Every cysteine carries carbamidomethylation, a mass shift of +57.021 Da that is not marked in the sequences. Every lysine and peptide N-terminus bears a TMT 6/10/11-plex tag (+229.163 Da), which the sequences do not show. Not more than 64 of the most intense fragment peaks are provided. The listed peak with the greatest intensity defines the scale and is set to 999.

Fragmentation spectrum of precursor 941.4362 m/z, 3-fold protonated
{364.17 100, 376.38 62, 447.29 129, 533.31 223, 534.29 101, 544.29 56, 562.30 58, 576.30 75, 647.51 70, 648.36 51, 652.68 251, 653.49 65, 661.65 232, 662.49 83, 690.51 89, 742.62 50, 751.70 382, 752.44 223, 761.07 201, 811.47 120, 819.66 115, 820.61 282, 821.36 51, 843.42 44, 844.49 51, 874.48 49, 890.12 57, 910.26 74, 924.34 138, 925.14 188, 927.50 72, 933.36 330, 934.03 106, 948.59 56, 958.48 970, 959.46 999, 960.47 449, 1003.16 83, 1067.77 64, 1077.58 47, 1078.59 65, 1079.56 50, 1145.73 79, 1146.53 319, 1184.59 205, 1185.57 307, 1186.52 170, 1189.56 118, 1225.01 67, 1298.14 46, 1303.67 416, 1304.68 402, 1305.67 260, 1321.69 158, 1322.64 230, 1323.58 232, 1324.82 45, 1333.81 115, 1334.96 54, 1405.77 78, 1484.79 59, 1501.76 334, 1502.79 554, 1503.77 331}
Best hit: MGDFYDPEHPTPEEEENEAK 99%
Chemical formula: C117[13C]8H182N26[15N]2O44S
Calculated monoisotopic mass: 2821.2795 Da
Error: +2.6 ppm
Backbone bonds with an ion: 12 of 19
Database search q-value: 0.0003
Organism: Homo sapiens
Interpreted peaks:
376.38	y1
447.29	y2
576.30	y3
690.51	y4
948.59	y6
1077.58	y7
1303.67	y9
1501.76	y11
751.70	y11 2+
933.36	y14 2+
1145.73	y17 2+
533.31	b3
843.42	b5
958.48	b6
1184.59	b8
1321.69	b9
661.65	b9 2+
1189.56	y8-NH3
1484.79	y11-NH3
652.68	y9 2+ or b9-H2O 2+
819.66	y5 or y12 2+
534.29	b3 iso1
1304.68	y9 iso1

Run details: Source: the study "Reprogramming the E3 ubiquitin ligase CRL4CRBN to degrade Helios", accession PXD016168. The specimen is from Homo sapiens. Recorded for this sample: run type: fraction series; strain: Jurkat; material: cells; health: T-cell acute lymphoblastic leukemia cell line; time: 4 hours; tmt channels: vehicle (DMSO) x3, ALV1 1 µM, ALV2 1 µM; fraction: 23. Protease: trypsin. For these measurements the instrument was Orbitrap Fusion Lumos and fragmentation was done by CID. The fragment scans are low resolution (about ±0.5 m/z).